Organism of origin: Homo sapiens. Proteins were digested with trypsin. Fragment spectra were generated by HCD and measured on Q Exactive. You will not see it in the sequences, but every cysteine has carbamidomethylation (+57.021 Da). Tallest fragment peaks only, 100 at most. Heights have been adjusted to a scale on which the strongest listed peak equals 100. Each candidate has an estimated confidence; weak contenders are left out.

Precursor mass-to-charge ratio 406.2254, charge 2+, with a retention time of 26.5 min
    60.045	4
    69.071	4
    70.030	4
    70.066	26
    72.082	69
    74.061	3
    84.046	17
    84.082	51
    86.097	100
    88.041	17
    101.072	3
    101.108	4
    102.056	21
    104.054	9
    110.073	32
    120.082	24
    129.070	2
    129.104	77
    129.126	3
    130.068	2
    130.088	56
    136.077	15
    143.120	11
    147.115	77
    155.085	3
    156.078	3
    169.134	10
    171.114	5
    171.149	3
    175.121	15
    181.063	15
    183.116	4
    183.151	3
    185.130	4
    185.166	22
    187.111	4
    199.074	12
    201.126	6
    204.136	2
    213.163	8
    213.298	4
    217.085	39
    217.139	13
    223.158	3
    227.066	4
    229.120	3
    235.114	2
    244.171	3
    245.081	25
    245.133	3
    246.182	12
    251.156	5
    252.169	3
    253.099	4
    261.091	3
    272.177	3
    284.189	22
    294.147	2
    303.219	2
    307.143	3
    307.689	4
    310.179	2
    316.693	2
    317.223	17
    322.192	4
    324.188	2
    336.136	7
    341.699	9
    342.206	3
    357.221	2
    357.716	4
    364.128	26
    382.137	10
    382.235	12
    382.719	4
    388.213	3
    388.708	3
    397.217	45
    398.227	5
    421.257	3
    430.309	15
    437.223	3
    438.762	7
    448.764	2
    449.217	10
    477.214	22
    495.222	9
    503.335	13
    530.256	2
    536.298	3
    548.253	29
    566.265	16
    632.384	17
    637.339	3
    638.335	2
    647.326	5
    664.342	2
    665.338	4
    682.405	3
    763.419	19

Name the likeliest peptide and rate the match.
* EDHLAVK (prob. 99%)

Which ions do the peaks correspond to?
- 147.115: y1
- 246.182: y2
- 317.223: y3
- 430.309: y4
- 284.189: y5^2
- 682.405: y6
- 341.699: y6^2
- 245.081: b2
- 382.137: b3
- 495.222: b4
- 566.265: b5
- 665.338: b6
- 129.104: y1-18
- 130.088: y1-17
- 227.066: b2-18
- 364.128: b3-18
- 477.214: b4-18
- 548.253: b5-18
- 647.326: b6-18
- 102.056: a1
- 217.085: a2
- 637.339: a6
- 397.217: parent-18^2
- 143.120: int. AV-28
- 171.114: int. AV
- 185.130: int. LA
- 223.158: int. HL-28
- 251.156: int. HL
- 253.099: int. DH
- 322.192: int. HLA
- 437.223: int. DHLA
- 72.082: imm(V)
- 84.046: imm(E-18)
- 84.082: imm(K-17)
- 86.097: imm(L/I)
- 88.041: imm(D)
- 101.108: imm(K)
- 110.073: imm(H)

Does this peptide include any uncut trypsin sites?
Count: 0.

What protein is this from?
Heat shock protein HSP 90-alpha A2 (HSP90AA2P, Q14568), residues 320 to 326; the same sequence is also encoded elsewhere (other genes: 5).

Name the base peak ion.
Peak at m/z 86.097, assigned imm(L/I): the immonium ion of leucine or isoleucine.